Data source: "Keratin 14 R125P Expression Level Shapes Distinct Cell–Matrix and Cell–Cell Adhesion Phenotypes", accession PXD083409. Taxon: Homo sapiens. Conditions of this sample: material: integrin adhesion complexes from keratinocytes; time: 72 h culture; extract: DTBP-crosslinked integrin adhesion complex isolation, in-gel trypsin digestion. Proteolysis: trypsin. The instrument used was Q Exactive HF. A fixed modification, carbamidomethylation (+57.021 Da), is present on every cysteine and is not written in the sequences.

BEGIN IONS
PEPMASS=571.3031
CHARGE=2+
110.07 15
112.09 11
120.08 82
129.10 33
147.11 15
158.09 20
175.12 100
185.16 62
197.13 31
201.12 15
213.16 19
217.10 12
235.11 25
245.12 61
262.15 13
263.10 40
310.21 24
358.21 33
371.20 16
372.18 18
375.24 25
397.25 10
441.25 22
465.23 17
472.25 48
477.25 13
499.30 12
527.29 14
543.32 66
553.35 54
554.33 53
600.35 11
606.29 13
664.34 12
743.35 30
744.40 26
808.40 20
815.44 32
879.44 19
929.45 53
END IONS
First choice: LVSVHESGWK (prob. 99%)
Calculated mass: 1140.5928 Da
Cleavages seen: 5 of 9
Measured neutral mass: 1140.592 Da
Order not fixed by the main ion series: L1-V2, S3-V4, S7-W9
Assignments:
147.11: y1 +K
477.25: y4 +SGW
606.29: y5 +E
743.35: y6 +H
372.18: y6^2
929.45: y8 +SV
465.23: y8^2
213.16: b2 +LV
129.10: y1-H2O
185.16: a2
110.07: immonium H